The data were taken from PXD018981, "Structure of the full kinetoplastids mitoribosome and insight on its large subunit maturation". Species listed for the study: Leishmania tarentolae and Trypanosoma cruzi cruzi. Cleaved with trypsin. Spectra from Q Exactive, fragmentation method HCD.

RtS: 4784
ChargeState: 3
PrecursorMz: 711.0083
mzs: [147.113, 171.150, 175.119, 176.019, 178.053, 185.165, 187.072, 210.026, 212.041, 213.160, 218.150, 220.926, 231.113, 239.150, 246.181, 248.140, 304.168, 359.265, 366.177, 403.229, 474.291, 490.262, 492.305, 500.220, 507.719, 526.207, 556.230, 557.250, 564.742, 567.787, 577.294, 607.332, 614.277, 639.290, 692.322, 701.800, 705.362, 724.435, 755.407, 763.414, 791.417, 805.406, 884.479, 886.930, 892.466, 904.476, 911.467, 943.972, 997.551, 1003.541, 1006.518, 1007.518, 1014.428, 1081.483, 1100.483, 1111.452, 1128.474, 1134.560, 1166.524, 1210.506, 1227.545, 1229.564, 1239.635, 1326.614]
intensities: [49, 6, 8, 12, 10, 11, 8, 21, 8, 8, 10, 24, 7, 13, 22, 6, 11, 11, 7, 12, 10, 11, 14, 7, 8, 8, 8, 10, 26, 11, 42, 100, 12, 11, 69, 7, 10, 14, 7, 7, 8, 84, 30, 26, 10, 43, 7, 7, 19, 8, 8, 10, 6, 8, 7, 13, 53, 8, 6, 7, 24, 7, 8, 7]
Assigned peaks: 147.11 = y1; 185.17 = VL-CO internal; 187.07 = GE internal; 213.16 = VL internal; 218.15 = y2; 403.23 = y4; 490.26 = y5; 500.22 = b9++; 556.23 = b10-NH3++; 564.74 = b10++; 577.29 = y6; 614.28 = b11++; 692.32 = y7; 805.41 = y8; 904.48 = y9; 1003.54 = y10; 1100.48 = a10; 1111.45 = b10-NH3; 1128.47 = b10; 1210.51 = b11-NH3; 1227.55 = b11; 1326.61 = b12
Sequence: NPC(cam)VRDEAGEVVLDSSGQAK
P(correct): 99%
Molecular formula: C86H143N27O34S
Calculated mass: 2130.0011 Da
Matched intensity: 49%
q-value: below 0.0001
Protein match: Major vault protein (LtaPh_0500700, A0A640KE01)
Location: 61-80
Species: Leishmania tarentolae
Residues whose order the peaks leave open: N1-G9, G17-Q18
Likely co-fragmented peptide: VRHVDPSTNQLC(cam)HLDIVK/3 at m/z 711.04, with 246.18 = y2; 359.27 = y3; 474.29 = y4; 492.31 = b4; 607.33 = b5; 724.44 = y6; 791.42 = b7; 892.47 = b8; 997.55 = y8; 1134.56 = b10